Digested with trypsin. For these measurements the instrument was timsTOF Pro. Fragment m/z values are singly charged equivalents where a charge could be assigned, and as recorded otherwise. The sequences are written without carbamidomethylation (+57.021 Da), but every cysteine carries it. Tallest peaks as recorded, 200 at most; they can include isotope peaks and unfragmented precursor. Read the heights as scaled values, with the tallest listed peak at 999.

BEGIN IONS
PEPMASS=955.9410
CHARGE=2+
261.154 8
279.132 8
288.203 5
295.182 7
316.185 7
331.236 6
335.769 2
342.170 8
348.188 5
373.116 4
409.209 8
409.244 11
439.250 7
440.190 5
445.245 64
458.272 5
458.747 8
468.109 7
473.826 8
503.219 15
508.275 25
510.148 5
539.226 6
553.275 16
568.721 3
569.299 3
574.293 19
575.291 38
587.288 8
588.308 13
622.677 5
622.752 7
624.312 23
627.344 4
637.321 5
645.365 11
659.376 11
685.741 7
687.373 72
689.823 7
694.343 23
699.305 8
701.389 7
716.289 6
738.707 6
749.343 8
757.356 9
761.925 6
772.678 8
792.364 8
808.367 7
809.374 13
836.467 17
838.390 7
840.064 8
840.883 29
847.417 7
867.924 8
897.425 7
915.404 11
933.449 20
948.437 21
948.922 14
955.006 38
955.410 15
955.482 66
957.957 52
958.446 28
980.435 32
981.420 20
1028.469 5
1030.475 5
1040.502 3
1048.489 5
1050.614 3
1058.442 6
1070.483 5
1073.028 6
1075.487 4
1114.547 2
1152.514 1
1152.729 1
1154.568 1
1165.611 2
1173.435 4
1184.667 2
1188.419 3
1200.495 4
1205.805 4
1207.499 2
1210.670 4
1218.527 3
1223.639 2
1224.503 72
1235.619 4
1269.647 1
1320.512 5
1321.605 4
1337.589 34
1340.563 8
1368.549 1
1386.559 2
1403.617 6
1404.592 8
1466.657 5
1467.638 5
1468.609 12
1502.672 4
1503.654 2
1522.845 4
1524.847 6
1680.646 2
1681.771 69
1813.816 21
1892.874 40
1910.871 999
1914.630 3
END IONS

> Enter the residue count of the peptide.
A total of 16 residues.

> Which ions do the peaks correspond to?
409.209  y3
445.245  b3
508.275  y4
574.293  b4
588.308  MK[hydroxyisobutyryl]EL internal
637.321  y5
659.376  a5
687.373  b5
694.343  y6
809.374  y7
840.883  y14^2+
980.435  y9
1028.469  b8-17
1200.495  b10-17
1207.499  y11-17
1224.503  y11
1337.589  y12
1386.559  b12-17
1403.617  b12
1466.657  y13
1502.672  b13
1910.871  p

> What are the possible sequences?
VMK[hydroxyisobutyryl]ELDENGDGEVDFK
Match confidence: 90%